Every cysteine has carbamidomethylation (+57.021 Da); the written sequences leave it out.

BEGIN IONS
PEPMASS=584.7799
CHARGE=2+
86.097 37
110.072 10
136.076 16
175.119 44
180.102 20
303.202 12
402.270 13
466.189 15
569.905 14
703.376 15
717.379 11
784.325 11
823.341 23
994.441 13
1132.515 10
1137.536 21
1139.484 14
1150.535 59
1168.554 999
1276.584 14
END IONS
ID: SGLADAEASVAR, carrying a sodium ion in place of a proton (+21.982 Da) at an undetermined site
Probability: 25%
Peak assignments: 86.10 (imm(L/I)), 175.12 (y1), 466.19 (b5), 703.38 (y7), 823.34 (y8-NH3), 994.44 (b11), 1168.55 (p)

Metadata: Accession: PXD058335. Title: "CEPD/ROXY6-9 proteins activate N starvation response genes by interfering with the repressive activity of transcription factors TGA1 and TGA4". The biological material was derived from Arabidopsis thaliana. Experimental condition: strain: Col-0; material: root; treatment: biotin 150 µM, 1 h; extract: streptavidin pull-down of biotinylated proteins. The digestion used trypsin. Recorded on Q Exactive HF. Peaks come from MaxQuant's processed lists, in which most multiply charged fragments are given as 1+.